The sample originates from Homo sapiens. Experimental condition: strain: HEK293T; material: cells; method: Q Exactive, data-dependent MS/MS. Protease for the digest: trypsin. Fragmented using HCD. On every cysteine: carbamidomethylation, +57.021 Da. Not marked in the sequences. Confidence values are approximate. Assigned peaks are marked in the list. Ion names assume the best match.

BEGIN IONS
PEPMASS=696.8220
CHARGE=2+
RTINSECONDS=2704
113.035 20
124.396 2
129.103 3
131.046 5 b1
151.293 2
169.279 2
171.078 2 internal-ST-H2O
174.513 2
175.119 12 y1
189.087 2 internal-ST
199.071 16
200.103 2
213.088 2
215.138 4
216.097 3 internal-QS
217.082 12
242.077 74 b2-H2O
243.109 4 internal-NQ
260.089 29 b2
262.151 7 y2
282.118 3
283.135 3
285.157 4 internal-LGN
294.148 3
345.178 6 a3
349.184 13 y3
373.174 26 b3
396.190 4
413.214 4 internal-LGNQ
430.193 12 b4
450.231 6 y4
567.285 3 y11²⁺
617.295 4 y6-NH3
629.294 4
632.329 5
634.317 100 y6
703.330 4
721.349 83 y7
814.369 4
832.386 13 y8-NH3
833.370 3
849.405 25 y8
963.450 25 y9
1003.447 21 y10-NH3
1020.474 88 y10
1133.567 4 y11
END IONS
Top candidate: (carb)-SELGNQSPSTSSR
Match confidence: firm
Not ruled out: n/a
PTMs: carbamylation on the N-terminus
Chemical formula: C53H89N19O25
Calculated mass: 1391.6277 Da
Error: +1.3 ppm
Cleavages seen: 11 of 12
Order not fixed by the main ion series: P8-S9